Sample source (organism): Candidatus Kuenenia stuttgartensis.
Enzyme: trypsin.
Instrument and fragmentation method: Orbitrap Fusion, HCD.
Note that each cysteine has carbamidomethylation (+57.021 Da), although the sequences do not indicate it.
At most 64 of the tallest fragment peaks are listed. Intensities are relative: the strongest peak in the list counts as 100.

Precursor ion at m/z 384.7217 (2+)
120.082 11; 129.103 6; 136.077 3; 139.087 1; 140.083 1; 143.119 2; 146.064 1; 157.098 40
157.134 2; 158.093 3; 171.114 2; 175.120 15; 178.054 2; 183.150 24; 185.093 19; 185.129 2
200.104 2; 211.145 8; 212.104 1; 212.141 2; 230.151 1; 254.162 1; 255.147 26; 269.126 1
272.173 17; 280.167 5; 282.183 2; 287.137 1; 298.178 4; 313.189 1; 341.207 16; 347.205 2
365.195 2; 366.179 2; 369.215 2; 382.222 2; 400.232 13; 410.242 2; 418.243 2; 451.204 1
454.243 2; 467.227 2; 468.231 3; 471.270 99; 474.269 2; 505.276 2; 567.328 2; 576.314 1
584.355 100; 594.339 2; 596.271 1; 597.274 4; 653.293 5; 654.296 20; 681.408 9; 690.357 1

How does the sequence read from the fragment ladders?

The precursor m/z of 384.7217 at charge 2+ translates to a neutral mass of 767.429 Da.

y ions: C-terminus first, starting mass water plus a proton (19.018):
y1 175.120: +156.102 = R
y2 272.173: +97.053 = P
y3 400.232: +128.059 = Q
y4 471.270: +71.038 = A
y5 584.355: +113.085 = L/I
y6 681.408: +97.053 = P
The whole peptide (MH+) lies 87.03 above the last y ion, matching S

b series | from N-terminus | start H+ (1.007):
b2 185.093: +184.086 = perhaps P + S (order unknown)
b3 298.178: +113.085 = L/I
b4 369.215: +71.037 = A
Interval from the last b ion to the full peptide (MH+ less H2O): 381.21 = residues not identified by this step

So the match is SPLAQPR, and its mass works out to 767.429 Da. The masses do not tell L from I, so that choice is not read from the ladders.

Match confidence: 99%
Fragment ions:
584.355 → y5
471.270 → y4
157.098 → a2
255.147 → y2-17
183.150 → internal PL-28
185.093 → b2
272.173 → y2
341.207 → y6^2
175.120 → y1
400.232 → y3
681.408 → y6
211.145 → internal PL
280.167 → b3-18
298.178 → b3
158.093 → y1-17
382.222 → y3-18
200.104 → internal AQ
282.183 → internal PLA
567.328 → y5-17
157.134 → internal LA-28
185.129 → internal LA
369.215 → b4
454.243 → y4-17
410.242 → internal PLAQ
313.189 → internal LAQ
576.314 → b6-18
254.162 → y2-18